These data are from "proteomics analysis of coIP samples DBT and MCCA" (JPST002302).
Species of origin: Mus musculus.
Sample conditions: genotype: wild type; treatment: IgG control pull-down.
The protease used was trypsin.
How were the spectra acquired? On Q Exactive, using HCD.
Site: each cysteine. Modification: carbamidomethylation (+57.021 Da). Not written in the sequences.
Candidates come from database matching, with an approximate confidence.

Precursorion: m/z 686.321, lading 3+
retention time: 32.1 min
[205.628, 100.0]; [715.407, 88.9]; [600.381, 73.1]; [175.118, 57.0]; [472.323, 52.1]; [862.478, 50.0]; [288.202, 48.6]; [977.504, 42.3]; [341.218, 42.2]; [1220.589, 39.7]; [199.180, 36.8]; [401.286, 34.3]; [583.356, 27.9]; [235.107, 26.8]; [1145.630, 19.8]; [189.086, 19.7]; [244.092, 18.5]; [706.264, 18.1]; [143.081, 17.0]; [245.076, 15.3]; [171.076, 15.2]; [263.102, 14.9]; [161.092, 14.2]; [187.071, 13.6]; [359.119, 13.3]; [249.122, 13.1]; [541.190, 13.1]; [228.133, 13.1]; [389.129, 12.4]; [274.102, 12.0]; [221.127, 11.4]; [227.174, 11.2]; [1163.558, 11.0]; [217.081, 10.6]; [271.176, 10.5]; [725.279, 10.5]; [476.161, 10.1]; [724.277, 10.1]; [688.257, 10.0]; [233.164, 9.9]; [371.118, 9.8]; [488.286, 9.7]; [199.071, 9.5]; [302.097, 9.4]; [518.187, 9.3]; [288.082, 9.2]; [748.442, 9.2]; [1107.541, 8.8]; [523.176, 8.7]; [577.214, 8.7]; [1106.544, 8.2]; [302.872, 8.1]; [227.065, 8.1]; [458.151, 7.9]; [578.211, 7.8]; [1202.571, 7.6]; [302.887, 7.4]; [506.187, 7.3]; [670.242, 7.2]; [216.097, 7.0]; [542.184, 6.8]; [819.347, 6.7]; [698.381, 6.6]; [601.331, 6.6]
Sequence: STN[Deamidated]GDTFLGGEDFDQALLR 95%
PTMs: deamidation on N3
Intensity explained: 75%
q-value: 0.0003
Source protein: Stress-70 protein, mitochondrial (Hspa9, P38647)
Species: Mus musculus
Neutral mass: 2055.941 Da
Ions assigned: {"y1 +R": 175.118, "y2 +L": 288.202, "y3 +L": 401.286, "y4 +A": 472.323, "y5 +Q": 600.381, "y6 +D": 715.407, "y7 +F": 862.478, "y8 +D": 977.504, "y9 +E": 1106.544, "y10 +G": 1163.558, "y11 +G": 1220.589, "b2 +ST": 189.086, "b5 +N[Deamidated]GD": 476.161, "b6 +T": 577.214, "b7 +F": 724.277, "y2-NH3": 271.176, "y5-NH3": 583.356, "y6-NH3": 698.381, "y11-H2O": 1202.571, "b2-H2O": 171.076, "b5-H2O": 458.151, "b7-H2O": 706.264, "b8-H2O": 819.347, "a2": 161.092, "internal-GE": 187.071, "internal-TN[Deamidated]-H2O": 199.071, "internal-LL-CO": 199.180, "internal-DQ-CO": 216.097, "internal-TN[Deamidated]": 217.081, "internal-TF-CO": 221.127, "internal-ED-H2O": 227.065, "internal-LL": 227.174, "internal-LGG": 228.133, "internal-DF-CO": 235.107, "internal-DQ": 244.092, "internal-ED": 245.076, "internal-TF": 249.122, "internal-DF": 263.102, "internal-TN[Deamidated]G": 274.102, "internal-N[Deamidated]GD": 288.082, "internal-GED": 302.097, "internal-GGED": 359.119, "internal-TN[Deamidated]GD": 389.129, "internal-DFDQ": 506.187, "y9 M+1": 1107.541}